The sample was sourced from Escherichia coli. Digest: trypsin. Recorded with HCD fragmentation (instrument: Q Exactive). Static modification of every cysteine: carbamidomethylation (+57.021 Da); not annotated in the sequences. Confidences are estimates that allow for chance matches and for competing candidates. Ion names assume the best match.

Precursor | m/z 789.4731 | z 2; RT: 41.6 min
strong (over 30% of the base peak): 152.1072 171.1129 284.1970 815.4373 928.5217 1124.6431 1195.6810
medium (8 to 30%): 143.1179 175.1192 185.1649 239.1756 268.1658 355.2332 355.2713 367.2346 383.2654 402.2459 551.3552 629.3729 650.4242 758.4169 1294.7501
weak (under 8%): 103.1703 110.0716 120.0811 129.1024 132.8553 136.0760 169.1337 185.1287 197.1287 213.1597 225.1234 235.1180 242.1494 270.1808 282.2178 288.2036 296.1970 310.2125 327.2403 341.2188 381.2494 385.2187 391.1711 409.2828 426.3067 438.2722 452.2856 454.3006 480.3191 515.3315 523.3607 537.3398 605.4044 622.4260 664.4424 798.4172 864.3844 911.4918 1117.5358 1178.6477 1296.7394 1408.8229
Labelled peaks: 143.1179 [a2], 171.1129 [b2], 175.1192 [y1], 185.1287 [int(AL)], 185.1649 [int(LV-CO)], 213.1597 [int(LV)], 268.1658 [int(AK[Crotonyl])], 282.2178 [int(K[Crotonyl]I-CO)], 284.1970 [b3], 288.2036 [y2], 310.2125 [int(K[Crotonyl]I)], 341.2188 [int(INI)], 355.2332 [int(ALVA)], 355.2713 [a4], 367.2346 [int(VAK[Crotonyl])], 381.2494 [int(AK[Crotonyl]I)], 383.2654 [b4], 385.2187 [y3-NH3], 402.2459 [y3], 426.3067 [a5], 438.2722 [int(AK[Crotonyl]IG)], 454.3006 [b5], 480.3191 [int(LVAK[Crotonyl])], 515.3315 [y4], 622.4260 [a6], 629.3729 [y5], 650.4242 [b6], 758.4169 [y6], 798.4172 [y7-NH3], 815.4373 [y7], 911.4918 [y8-NH3], 928.5217 [y8], 1124.6431 [y9], 1178.6477 [y10-NH3], 1195.6810 [y10], 1294.7501 [y11]
Hits:
1. VALVAK[Crotonyl]IGENINIR (prob. 0.99)
Formula: C71H124N20O20
Cleavages seen: 12 of 13
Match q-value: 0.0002
Protein: Elongation factor Ts (tsf, P0A6P3)
Organism: Escherichia coli